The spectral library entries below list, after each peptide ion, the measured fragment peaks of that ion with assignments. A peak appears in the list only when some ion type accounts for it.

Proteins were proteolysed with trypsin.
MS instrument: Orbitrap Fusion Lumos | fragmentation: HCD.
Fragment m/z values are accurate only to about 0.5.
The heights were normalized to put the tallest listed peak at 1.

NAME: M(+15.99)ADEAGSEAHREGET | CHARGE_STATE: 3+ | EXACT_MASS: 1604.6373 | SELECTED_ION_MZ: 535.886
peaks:
191.10/0.727 = a2
219.13/0.334 = b2
316.18/0.202 = b3-H2O
364.86/0.236 = y6++
400.41/0.278 = y7++
463.28/0.093 = b4
464.94/0.106 = y8++
508.62/0.428 = y9++ or b10++
572.51/0.782 = y11++
591.37/0.371 = y5
592.37/0.110 = y5 13C
628.04/0.487 = y12-H2O++
637.07/0.431 = y12++
694.59/1.000 = y13++
728.40/0.497 = y6
729.68/0.437 = y14++
735.07/0.702 = b14-H2O++
799.43/0.372 = y7
800.44/0.147 = y7 13C
928.49/0.167 = y8
1072.51/0.294 = y10
1073.58/0.085 = y10 13C
1143.57/0.079 = y11
$$$$
Conf.: confident, 99%